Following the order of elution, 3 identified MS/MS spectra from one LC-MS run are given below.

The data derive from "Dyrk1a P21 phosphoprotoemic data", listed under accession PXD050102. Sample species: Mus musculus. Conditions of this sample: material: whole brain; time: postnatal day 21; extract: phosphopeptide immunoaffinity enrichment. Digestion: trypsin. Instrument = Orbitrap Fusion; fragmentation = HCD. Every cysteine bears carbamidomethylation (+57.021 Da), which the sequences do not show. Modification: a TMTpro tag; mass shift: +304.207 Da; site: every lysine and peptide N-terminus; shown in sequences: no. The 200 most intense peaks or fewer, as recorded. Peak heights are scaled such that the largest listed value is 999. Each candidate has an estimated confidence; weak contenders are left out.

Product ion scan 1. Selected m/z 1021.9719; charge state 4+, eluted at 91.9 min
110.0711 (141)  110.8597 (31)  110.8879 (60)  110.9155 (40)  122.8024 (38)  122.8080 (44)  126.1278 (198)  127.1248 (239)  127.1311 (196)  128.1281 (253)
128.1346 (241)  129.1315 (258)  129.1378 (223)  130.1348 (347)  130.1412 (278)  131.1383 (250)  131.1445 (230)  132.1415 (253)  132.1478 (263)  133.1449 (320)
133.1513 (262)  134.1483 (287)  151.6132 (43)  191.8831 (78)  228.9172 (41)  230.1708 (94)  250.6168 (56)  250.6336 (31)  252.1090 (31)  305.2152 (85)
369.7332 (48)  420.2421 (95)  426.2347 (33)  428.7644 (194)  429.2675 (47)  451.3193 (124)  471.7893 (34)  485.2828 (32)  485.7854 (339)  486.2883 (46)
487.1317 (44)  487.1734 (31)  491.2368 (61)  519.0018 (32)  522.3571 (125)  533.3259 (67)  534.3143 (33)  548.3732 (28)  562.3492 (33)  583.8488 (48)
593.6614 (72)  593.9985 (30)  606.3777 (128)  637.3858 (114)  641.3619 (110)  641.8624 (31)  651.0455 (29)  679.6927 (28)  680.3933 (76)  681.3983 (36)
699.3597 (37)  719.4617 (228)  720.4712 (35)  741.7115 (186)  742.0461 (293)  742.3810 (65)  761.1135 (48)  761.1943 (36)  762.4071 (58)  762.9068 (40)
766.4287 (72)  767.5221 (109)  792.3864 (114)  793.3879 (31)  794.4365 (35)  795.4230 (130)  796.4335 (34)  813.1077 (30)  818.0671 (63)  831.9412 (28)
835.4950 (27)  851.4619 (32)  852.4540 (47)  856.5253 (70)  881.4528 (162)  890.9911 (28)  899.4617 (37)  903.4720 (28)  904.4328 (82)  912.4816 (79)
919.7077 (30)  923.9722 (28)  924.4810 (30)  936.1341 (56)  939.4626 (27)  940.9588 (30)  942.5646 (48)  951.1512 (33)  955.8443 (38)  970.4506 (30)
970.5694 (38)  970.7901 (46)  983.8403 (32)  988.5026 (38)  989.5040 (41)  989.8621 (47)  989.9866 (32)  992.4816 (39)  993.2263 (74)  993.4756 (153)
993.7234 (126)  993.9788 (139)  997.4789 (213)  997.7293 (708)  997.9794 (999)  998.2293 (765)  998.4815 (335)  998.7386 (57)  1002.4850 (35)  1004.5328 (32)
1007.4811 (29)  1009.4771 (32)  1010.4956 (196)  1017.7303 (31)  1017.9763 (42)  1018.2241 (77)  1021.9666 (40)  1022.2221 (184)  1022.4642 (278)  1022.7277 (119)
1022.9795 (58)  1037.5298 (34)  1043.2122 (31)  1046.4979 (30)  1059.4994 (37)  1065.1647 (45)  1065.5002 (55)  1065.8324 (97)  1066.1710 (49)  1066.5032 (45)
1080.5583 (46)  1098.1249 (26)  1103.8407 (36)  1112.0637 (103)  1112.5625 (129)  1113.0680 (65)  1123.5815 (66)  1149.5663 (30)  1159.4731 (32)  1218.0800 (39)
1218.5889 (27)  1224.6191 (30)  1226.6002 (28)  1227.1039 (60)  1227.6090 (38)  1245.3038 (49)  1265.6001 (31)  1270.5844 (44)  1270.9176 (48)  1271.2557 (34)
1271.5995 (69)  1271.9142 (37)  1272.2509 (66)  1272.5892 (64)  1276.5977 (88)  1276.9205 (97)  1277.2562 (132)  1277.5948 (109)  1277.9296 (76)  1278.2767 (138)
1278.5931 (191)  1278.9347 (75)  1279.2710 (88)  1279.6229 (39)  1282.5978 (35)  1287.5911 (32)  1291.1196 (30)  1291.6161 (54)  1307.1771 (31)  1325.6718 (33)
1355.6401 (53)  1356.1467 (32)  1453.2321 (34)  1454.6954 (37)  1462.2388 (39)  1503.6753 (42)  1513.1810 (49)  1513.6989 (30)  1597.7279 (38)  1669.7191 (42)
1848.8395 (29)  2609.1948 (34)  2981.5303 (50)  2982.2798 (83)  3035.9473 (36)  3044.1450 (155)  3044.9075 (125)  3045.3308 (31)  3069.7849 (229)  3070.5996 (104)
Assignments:
precursor-98^4+ M+2 997.9794
precursor-98^4+ M+3 998.2293
precursor-98^4+ M+1 997.7293
reporter 130.1348
reporter 133.1449
y18^3+ M+1 742.0461
reporter 134.1483
reporter 130.1412
reporter 132.1478
reporter 133.1513
reporter 129.1315
reporter 128.1281
reporter 132.1415
reporter 131.1383
reporter 128.1346
reporter 127.1248
reporter 131.1445
reporter 129.1378
precursor-98^4+ 997.4789
reporter 126.1278
reporter 127.1311
y18^3+ 741.7115
y18^2+ M+1 1112.5625
y8 792.3864
y18^2+ 1112.0637
b1 420.2421
tag ion 305.2152
b3 680.3933
y14^3+ 593.6614
b2 533.3259
y18^3+ M+2 742.3810
y18^2+ M+2 1113.0680
y20^3+ 818.0671
y20^2+ M+1 1227.1039
y12^2+ 762.4071
y21^2+ M+1 1291.6161
y22^2+ 1355.6401
y24^2+ 1503.6753
y12^2+ M+1 762.9068
y20-17^2+ 1218.0800
y20^2+ M+2 1227.6090
b3 M+1 681.3983
y21-17^2+ 1282.5978
b4 794.4365
y22^2+ M+1 1356.1467
b5 851.4619
y8 M+1 793.3879
y21^2+ 1291.1196
y14^3+ M+1 593.9985
y16^3+ 679.6927
y20^2+ 1226.6002
y13-17^2+ 831.9412
y20-17^2+ M+1 1218.5889
Peptide call: DLFNGLDS(ph)EEENDGEEEVRPSKDEIGSSSGR (90%)
Molecular formula: C153[13C]14H265N42[15N]4O70P

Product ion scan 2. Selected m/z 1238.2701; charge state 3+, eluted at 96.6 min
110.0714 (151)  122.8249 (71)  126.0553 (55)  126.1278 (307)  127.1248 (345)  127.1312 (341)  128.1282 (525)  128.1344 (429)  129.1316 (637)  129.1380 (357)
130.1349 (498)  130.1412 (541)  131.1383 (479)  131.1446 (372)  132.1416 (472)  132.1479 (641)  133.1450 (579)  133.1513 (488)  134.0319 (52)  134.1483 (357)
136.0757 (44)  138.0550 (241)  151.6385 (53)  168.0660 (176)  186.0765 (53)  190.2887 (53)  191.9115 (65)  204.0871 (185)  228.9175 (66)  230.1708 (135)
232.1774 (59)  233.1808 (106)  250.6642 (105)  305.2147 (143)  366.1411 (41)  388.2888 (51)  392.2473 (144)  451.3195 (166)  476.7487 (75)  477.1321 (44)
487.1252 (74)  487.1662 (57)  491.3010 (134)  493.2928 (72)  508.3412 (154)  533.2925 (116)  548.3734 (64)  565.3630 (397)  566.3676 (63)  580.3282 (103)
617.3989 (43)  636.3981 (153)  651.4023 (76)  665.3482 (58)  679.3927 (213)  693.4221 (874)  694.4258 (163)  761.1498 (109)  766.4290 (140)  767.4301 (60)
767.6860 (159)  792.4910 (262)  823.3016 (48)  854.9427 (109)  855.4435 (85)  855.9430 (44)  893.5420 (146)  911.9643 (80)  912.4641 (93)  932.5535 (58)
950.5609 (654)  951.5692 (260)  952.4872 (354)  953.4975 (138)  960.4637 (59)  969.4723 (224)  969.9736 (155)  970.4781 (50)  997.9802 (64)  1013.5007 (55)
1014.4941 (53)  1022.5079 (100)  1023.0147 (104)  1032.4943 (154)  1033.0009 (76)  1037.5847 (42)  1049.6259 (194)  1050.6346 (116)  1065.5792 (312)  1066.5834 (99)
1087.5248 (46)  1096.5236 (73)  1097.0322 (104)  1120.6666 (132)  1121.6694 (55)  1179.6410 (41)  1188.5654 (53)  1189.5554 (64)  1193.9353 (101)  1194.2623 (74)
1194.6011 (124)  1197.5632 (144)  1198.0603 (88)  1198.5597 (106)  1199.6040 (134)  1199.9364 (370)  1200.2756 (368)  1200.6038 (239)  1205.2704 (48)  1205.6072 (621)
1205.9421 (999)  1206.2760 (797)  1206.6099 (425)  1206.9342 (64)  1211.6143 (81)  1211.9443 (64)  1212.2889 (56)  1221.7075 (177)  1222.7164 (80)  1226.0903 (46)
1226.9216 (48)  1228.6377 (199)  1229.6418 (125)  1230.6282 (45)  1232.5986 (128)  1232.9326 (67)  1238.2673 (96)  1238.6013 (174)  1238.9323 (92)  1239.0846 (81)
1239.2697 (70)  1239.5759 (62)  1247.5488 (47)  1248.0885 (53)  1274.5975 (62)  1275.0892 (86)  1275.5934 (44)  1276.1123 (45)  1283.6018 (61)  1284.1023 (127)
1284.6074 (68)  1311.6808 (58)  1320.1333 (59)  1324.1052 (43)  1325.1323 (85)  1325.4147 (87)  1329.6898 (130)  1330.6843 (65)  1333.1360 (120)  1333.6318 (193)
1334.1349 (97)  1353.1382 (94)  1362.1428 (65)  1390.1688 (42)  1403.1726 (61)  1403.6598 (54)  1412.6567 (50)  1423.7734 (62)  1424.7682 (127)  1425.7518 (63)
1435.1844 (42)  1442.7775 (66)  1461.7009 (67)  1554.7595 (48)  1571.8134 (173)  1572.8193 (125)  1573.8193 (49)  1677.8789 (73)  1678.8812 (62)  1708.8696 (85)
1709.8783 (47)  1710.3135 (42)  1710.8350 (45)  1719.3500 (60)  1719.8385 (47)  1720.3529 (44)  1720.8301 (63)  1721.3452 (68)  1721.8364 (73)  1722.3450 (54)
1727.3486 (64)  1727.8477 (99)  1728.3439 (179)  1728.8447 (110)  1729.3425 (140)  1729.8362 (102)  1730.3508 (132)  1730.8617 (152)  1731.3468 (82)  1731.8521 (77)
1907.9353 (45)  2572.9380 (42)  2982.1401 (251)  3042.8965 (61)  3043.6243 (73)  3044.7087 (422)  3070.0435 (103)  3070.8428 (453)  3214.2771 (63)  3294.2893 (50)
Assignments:
precursor-98^3+ M+1 1205.9421
y5 693.4221
precursor-98^3+ M+2 1206.2760
y8 950.5609
reporter 132.1479
reporter 129.1316
precursor-98^3+ 1205.6072
reporter 133.1450
reporter 130.1412
reporter 128.1282
reporter 130.1349
reporter 133.1513
reporter 131.1383
reporter 132.1416
reporter 128.1344
precursor-98^3+ M+3 1206.6099
y3 565.3630
reporter 131.1446
reporter 134.1483
reporter 129.1380
b7 952.4872
reporter 127.1248
reporter 127.1312
b8 1065.5792
reporter 126.1278
y6 792.4910
y8 M+1 951.5692
b15^2+ 969.4723
b4 679.3927
b9 1228.6377
y9 1049.6259
b23-98^2+ M+1 1333.6318
y11 1221.7075
precursor^3+ M+1 1238.6013
b12 1571.8134
y1 451.3195
y5 M+1 694.4258
b15^2+ M+1 969.9736
y2 508.3412
b17-98^2+ 1032.4943
y4 636.3981
imm(H) 110.0714
y7 893.5420
b20-98^2+ 1197.5632
b1 392.2473
tag ion 305.2147
b5 766.4290
b7 M+1 953.4975
y10 1120.6666
b10 1329.6898
precursor-17^3+ 1232.5986
b22-98^2+ M+1 1284.1023
b11-18 1424.7682
b9 M+1 1229.6418
b12 M+1 1572.8193
b23-98^2+ 1333.1360
y9 M+1 1050.6346
b13^2+ 854.9427
b20-98^2+ M+2 1198.5597
b18-98^2+ M+1 1097.0322
y19-98^2+ M+1 1023.0147
b3 580.3282
y19-98^2+ 1022.5079
b8 M+1 1066.5834
b23-98^2+ M+2 1334.1349
precursor^3+ 1238.2673
b14^2+ M+1 912.4641
precursor^3+ M+2 1238.9323
b20-98^2+ M+1 1198.0603
b13 1708.8696
b13^2+ M+1 855.4435
b14^2+ 911.9643
y11 M+1 1222.7164
a4 651.4023
b17-98^2+ M+1 1033.0009
b18-98^2+ 1096.5236
y16-98 1677.8789
b2 493.2928
precursor^3+ M+3 1239.2697
b22-98^2+ M+2 1284.6074
precursor-17^3+ M+1 1232.9326
b26-98^2+ 1461.7009
b11 1442.7775
b10 M+1 1330.6843
b16^2+ 997.9802
y3 M+1 566.3676
y16-98 M+1 1678.8812
y13 1423.7734
b22-98^2+ 1283.6018
b5 M+1 767.4301
b15-18^2+ 960.4637
y8-18 932.5535
b10-18 1311.6808
y10 M+1 1121.6694
b21-98^2+ 1248.0885
b15^2+ M+2 970.4781
b12 M+2 1573.8193
b13 M+1 1709.8783
b13^2+ M+2 855.9430
imm(Y) 136.0757
a8 1037.5847
Peptide call: STSVSGEIYTLEHNDGS(ph)QSDTAVGTVGAGGK (99%)
Molecular formula: C140[13C]14H249N38[15N]4O61P

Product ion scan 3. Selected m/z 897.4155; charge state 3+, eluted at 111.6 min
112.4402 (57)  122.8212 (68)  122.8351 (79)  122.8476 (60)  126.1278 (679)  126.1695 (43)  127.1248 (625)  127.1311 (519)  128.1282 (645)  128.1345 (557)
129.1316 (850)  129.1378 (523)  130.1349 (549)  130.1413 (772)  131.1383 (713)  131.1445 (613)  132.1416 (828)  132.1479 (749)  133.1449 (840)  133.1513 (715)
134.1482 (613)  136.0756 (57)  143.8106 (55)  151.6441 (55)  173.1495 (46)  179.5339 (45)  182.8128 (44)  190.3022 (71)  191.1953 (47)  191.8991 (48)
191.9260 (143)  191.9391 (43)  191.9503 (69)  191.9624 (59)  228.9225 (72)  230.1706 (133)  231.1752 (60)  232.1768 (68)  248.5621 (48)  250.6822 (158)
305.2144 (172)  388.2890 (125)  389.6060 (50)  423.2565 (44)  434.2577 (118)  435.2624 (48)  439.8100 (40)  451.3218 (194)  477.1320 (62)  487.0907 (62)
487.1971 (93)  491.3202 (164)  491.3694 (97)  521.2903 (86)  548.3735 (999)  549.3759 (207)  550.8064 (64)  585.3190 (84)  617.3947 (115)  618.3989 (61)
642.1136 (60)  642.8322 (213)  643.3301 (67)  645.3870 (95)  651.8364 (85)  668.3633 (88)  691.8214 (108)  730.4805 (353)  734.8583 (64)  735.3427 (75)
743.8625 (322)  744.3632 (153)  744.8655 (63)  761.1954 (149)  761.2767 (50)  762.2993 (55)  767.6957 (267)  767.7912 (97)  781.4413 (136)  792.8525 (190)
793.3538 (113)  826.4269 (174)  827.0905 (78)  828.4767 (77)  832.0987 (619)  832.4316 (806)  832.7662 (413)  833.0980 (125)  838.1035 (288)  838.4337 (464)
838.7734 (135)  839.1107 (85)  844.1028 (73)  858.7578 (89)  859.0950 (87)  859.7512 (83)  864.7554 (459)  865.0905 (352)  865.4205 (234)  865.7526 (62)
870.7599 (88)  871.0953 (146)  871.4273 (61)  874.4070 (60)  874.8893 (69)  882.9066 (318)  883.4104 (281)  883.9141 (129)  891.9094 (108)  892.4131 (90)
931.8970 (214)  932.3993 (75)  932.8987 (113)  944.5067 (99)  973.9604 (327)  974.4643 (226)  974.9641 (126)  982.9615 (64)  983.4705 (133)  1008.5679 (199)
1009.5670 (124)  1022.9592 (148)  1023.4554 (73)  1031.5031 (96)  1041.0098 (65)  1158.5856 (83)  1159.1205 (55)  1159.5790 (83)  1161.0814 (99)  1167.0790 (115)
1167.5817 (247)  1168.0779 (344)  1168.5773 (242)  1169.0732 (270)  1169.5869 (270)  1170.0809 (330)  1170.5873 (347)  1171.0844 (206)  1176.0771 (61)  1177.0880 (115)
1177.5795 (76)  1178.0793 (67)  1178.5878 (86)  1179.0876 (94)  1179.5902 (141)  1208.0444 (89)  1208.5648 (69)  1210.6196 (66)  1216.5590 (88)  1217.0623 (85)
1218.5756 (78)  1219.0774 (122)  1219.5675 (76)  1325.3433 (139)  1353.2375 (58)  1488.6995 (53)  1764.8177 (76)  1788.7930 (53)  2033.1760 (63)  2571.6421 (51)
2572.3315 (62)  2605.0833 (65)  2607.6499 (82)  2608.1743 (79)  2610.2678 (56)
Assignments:
y2 548.3735
reporter 129.1316
reporter 133.1449
reporter 132.1416
reporter 130.1413
reporter 132.1479
reporter 133.1513
reporter 131.1383
reporter 126.1278
reporter 128.1282
reporter 127.1248
reporter 131.1445
reporter 134.1482
reporter 128.1345
reporter 130.1349
reporter 129.1378
reporter 127.1311
precursor-98^3+ 864.7554
y4-98 730.4805
precursor-98^3+ M+1 865.0905
b10-98^2+ 743.8625
b12-98^2+ 882.9066
b12-98^2+ M+1 883.4104
precursor-98^3+ M+2 865.4205
b12^2+ 931.8970
b8-98^2+ 642.8322
y2 M+1 549.3759
y6-98 1008.5679
y1 451.3218
b10^2+ 792.8525
tag ion 305.2144
b10-98^2+ M+1 744.3632
b4 781.4413
b12-98^2+ M+2 883.9141
y6-98 M+1 1009.5670
b1 434.2577
y3-98 617.3947
b12^2+ M+2 932.8987
b10^2+ M+1 793.3538
b8^2+ 691.8214
b5 944.5067
b3 668.3633
b2 521.2903
b7-98^2+ 585.3190
b12-98 1764.8177
b12^2+ M+1 932.3993
b9^2+ 735.3427
b8-98^2+ M+1 643.3301
y8-98 1210.6196
b6^2+ 550.8064
b10-98^2+ M+2 744.8655
precursor-98^3+ M+3 865.7526
y3-98 M+1 618.3989
imm(Y) 136.0756
b1 M+1 435.2624
y5-98^2+ 423.2565
Peptide call: ESFLYRS(ph)DSDYDLS(ph)PK (99%)
Molecular formula: C101[13C]14H176N22[15N]4O43P2